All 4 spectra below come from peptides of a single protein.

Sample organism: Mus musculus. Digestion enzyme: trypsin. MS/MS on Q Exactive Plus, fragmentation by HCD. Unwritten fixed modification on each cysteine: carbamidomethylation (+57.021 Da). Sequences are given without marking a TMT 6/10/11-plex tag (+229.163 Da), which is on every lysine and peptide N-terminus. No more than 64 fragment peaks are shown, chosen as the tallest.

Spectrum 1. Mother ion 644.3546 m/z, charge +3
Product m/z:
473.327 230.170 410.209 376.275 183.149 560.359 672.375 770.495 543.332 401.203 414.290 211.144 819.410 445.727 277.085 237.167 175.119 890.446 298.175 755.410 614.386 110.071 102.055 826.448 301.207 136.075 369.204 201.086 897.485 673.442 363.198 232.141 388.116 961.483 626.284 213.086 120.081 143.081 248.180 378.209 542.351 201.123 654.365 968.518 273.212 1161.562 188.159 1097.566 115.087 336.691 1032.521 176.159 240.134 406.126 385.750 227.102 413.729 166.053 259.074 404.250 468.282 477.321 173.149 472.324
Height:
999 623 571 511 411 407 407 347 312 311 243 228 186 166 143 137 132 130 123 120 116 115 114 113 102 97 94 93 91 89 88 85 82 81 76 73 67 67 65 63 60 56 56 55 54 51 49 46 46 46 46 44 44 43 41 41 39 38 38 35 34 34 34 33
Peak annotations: 102.055 is imm. E | 115.087 is internal-AA-CO | 143.081 is internal-AA | 183.149 is internal-PL-CO | 201.086 is internal-AE | 201.123 is internal-LS | 211.144 is internal-PL | 227.102 is internal-EP | 230.170 is whole tag | 237.167 is y(2)²⁺ | 259.074 is internal-EM[Oxidation]-H2O | 273.212 is a(1) | 277.085 is internal-EM[Oxidation] | 298.175 is internal-PLS | 301.207 is b(1) | 376.275 is y(1) | 385.750 is y(5)²⁺ | 388.116 is internal-EEM[Oxidation]-H2O | 406.126 is internal-EEM[Oxidation] | 414.290 is b(2) | 473.327 is y(2) | 542.351 is y(3)-H2O | 543.332 is b(3) | 560.359 is y(3) | 654.365 is b(4)-H2O | 672.375 is b(4) | 673.442 is y(4) | 755.410 is b(5)-CH4SO | 770.495 is y(5) | 819.410 is b(5) | 826.448 is b(6)-CH4SO | 890.446 is b(6) | 897.485 is b(7)-CH4SO | 961.483 is b(7) | 968.518 is b(8)-CH4SO | 1032.521 is b(8) | 1097.566 is b(9)-CH4SO | 1161.562 is b(9)
Call: ALEEM[Oxidation]AAAEPLSPK
Estimated confidence: 99%

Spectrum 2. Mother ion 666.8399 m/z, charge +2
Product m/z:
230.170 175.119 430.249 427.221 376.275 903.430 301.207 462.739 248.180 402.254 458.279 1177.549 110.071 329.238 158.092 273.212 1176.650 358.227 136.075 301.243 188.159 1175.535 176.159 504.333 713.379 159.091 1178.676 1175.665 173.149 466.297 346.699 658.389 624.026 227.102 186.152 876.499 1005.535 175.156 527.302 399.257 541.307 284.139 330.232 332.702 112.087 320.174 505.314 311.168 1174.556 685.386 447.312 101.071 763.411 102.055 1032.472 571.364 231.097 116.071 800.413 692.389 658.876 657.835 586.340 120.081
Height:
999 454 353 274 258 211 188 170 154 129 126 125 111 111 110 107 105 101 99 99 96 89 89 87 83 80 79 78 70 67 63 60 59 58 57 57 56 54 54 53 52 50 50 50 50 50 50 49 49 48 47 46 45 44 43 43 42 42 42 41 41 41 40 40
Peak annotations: 101.071 is imm. Q | 102.055 is imm. E | 112.087 is imm. R-NH3 | 158.092 is y(1)-NH3 | 159.091 is imm. W | 175.119 is y(1) | 230.170 is whole tag | 273.212 is a(1) | 301.207 is b(1) | 402.254 is a(2) | 430.249 is b(2) | 527.302 is b(3) | 657.835 is precursor-H2O²⁺ | 685.386 is a(4) | 713.379 is b(4) | 800.413 is b(5) | 903.430 is y(7) | 1032.472 is y(8)
Call: AEPWSQTER
Estimated confidence: 99%

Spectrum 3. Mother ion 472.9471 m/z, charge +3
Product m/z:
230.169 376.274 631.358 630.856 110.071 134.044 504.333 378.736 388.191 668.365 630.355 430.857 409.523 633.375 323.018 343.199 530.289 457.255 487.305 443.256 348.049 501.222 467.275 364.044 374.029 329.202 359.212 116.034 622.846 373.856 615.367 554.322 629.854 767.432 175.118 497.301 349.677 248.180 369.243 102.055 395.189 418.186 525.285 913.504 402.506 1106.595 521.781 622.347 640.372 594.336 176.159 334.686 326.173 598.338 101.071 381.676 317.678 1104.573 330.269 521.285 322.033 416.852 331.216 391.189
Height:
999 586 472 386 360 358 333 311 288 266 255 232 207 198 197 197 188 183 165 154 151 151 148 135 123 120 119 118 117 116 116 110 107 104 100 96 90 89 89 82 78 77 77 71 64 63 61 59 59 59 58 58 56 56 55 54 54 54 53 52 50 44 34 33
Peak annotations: 101.071 is imm. Q | 102.055 is imm. E | 230.169 is whole tag | 334.686 is b(4)-NH3²⁺ | 343.199 is b(4)²⁺ | 376.274 is y(1) | 443.256 is y(6)-H2O²⁺ | 457.255 is b(6)²⁺ | 467.275 is precursor-NH3³⁺ | 487.305 is y(2)-NH3 | 497.301 is b(2)-NH3 | 504.333 is y(2) | 521.285 is b(7)²⁺ | 554.322 is b(3)-NH3 | 615.367 is y(3)-H2O | 633.375 is y(3) | 668.365 is b(4)-NH3 | 767.432 is b(5)-NH3 | 913.504 is b(6)
Call: RQGNVEQK
Estimated confidence: 99%

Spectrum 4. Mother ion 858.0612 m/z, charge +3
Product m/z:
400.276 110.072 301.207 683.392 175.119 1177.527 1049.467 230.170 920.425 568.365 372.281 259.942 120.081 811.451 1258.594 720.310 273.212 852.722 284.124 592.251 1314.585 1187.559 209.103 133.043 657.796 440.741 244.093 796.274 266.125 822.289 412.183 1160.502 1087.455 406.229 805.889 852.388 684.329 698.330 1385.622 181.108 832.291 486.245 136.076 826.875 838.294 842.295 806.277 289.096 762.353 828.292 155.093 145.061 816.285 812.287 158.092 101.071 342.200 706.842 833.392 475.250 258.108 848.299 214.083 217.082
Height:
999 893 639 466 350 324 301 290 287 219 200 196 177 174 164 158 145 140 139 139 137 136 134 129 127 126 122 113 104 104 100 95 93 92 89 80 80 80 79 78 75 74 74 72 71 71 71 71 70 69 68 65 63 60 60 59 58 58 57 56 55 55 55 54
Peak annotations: 101.071 is imm. Q | 110.072 is imm. H | 133.043 is imm. C(cam) | 158.092 is y(1)-NH3 | 175.119 is y(1) | 181.108 is internal-AH-CO | 209.103 is internal-AH | 217.082 is internal-SE | 230.170 is whole tag | 244.093 is internal-DQ | 258.108 is internal-QE | 266.125 is internal-HQ | 273.212 is a(1) | 284.124 is internal-PAD | 289.096 is internal-QC | 301.207 is b(1) | 372.281 is a(2) | 400.276 is b(2) | 412.183 is internal-PADQ | 568.365 is b(4) | 592.251 is y(4) | 657.796 is y(10)²⁺ | 683.392 is b(5) | 698.330 is b(11)²⁺ | 720.310 is y(5) | 762.353 is b(12)²⁺ | 811.451 is b(6) | 826.875 is b(13)²⁺ | 833.392 is y(6) | 852.388 is precursor-NH3³⁺ | 852.722 is precursor-NH3³⁺+i | 920.425 is y(7) | 1049.467 is y(8) | 1160.502 is y(9)-NH3 | 1177.527 is y(9) | 1187.559 is b(9) | 1258.594 is b(10) | 1314.585 is y(10) | 1385.622 is y(11)
Call: AVPADQCSEAHQESIQCQER
Estimated confidence: 99%

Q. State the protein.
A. Hemogen (Hemgn, Q9ERZ0).

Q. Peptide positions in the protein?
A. RQGNVEQK (78-85), AEPWSQTER (86-94), AVPADQCSEAHQESIQCQER (128-147), ALEEMAAAEPLSPK (202-215).

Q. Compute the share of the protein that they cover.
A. covered=51; length=503 residues; coverage=10%